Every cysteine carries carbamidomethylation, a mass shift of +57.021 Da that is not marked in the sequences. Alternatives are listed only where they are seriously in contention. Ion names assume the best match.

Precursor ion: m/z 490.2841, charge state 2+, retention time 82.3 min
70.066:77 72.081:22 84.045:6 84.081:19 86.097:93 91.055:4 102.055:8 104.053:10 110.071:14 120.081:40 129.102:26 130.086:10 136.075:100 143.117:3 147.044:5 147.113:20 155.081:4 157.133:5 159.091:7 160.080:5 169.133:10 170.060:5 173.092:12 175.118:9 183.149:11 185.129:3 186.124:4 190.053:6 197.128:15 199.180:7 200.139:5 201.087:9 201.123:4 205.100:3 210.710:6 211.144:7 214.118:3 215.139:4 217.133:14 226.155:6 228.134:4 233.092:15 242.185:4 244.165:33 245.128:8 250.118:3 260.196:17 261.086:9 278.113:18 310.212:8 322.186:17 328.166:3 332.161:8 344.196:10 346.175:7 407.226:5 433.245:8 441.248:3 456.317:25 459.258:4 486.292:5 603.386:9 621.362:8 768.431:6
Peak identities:
* 147.11 = y1 +K
* 260.20 = y2 +L
* 456.32 = y4 +PV
* 603.39 = y5 +F
* 278.11 = b2 +YN
* 129.10 = y1-H2O
* 130.09 = y1-NH3
* 242.19 = y2-H2O
* 261.09 = b2-NH3
* 250.12 = a2
* 169.13 = PV-CO internal
* 186.12 = NV-CO internal
* 197.13 = PV internal
* 214.12 = NV internal
* 217.13 = FP-CO internal
* 245.13 = FP internal
* 310.21 = PVL internal
* 344.20 = VFP internal
* 70.07 = P immonium
* 72.08 = V immonium
* 84.08 = K-NH3 immonium
* 86.10 = L/I immonium
* 120.08 = F immonium
* 136.08 = Y immonium
Peptide: YNVFPVLK
Chance of being right: 0.99
Alternative assignments: nothing close
PTMs: none
Error: -0.2 ppm
Bonds covered: 5 of 7
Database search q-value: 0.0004
Measured neutral mass: 978.554 Da
Residues whose order the peaks leave open: Y1-N2, P5-V6

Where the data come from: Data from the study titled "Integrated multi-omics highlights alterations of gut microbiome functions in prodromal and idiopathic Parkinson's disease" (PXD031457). Sample conditions: organism: human gut metagenome; material: feces. Digestion: trypsin. Recorded on Q Exactive HF.